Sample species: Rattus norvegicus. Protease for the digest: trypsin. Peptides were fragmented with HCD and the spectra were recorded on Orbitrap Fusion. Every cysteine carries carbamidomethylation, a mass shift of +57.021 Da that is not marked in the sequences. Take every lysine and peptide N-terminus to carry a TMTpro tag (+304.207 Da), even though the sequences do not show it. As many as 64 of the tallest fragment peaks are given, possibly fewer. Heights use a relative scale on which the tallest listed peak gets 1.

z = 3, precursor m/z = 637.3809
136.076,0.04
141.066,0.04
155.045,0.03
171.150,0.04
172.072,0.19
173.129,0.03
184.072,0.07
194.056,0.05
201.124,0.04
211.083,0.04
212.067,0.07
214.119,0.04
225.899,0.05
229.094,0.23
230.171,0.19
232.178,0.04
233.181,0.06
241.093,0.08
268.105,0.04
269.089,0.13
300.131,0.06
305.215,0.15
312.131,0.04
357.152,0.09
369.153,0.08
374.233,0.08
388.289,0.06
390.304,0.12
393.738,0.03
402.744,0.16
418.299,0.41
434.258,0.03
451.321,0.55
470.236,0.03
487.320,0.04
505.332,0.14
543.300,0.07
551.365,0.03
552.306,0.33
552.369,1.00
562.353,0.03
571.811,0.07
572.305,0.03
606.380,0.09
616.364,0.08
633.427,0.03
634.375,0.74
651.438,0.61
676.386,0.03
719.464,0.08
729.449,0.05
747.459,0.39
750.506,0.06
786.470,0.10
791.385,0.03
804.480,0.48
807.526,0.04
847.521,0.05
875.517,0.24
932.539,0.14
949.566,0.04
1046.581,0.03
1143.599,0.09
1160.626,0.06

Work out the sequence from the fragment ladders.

The 3+ precursor ion, m/z 637.3809, has neutral mass 1909.121 Da.

Starting from water plus a proton (19.018), the y series reads from the C-terminus:
y1 451.321: +432.303 = K(+304.21)
y2 552.369: +101.048 = T
y3 651.438: +99.069 = V
y4 750.506: +99.068 = V
y5 807.526: +57.020 = G
End of the y ladder to MH+: 1102.60 = residues left unassigned

b series, read from the N-terminus, beginning at a proton (1.007):
b1 418.299: +417.292 = L/I with the terminal +304.21
b2 505.332: +87.033 = S
b3 634.375: +129.043 = E
b4 747.459: +113.084 = L/I
b5 804.480: +57.021 = G
b6 875.517: +71.037 = A
b7 932.539: +57.022 = G
b8 1046.581: +114.042 = N
b ion 1160.626: +114.045 = possibly N, or G + G

b 1046.581 plus y 807.526 differs from the neutral mass plus two protons by 57.03 = G

The match is ISELGAGNGGVVTK (calculated mass 1909.113 Da). Note that the steps do not separate L from I.

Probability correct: 0.99
Assignments: 172.072 GN internal, 173.129 VT-CO internal, 201.124 VT internal, 214.119 GGV internal, 229.094 GNG internal, 300.131 GAGN internal, 305.215 cleaved tag, 390.304 a1, 418.299 b1, 451.321 y1, 487.320 b2-H2O, 505.332 b2, 552.369 y2, 606.380 a3, 616.364 b3-H2O, 633.427 y3-H2O, 634.375 b3, 651.438 y3, 719.464 a4, 729.449 b4-H2O, 747.459 b4, 750.506 y4, 786.470 b5-H2O, 804.480 b5, 807.526 y5, 847.521 y6-NH3, 875.517 b6, 932.539 b7, 1046.581 b8, 1143.599 b10-NH3, 1160.626 b10